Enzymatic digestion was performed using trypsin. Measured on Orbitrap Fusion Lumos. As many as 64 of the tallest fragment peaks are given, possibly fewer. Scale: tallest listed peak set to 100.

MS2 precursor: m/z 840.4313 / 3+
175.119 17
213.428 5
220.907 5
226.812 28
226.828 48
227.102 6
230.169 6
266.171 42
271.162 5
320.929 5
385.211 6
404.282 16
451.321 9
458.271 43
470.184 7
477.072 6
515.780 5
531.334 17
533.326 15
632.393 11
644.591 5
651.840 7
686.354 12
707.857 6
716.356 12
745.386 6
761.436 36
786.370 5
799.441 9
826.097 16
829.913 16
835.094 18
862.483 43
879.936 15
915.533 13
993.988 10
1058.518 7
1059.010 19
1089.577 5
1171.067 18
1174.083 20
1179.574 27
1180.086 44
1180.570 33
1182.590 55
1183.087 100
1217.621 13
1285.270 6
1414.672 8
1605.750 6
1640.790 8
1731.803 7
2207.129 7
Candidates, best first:
1. [TMTpro]-VEVETPEENTGDVIGDLSRR [99%]
Modified residues: a TMTpro tag on the N-terminus
Elemental formula: C99[13C]7H176N28[15N]2O40
Calculated mass: 2518.2836 Da
Precursor mass error: -4.6 ppm
Neutral mass: 2518.272 Da
Matched peaks:
  175.119 y1
  227.102 internal PE
  266.171 y4 2+
  404.282 b1
  458.271 y8 2+
  470.184 internal PEEN
  515.780 y9 2+
  531.334 y4
  533.326 b2
  632.393 b3
  651.840 y12 2+
  686.354 y6-NH3
  716.356 y13 2+
  761.436 b4
  799.441 y7-NH3
  862.483 b5
  879.936 y16 2+
  915.533 y8
  993.988 y18 2+
  1058.518 y19 2+
  1217.621 b8
  1640.790 y15-NH3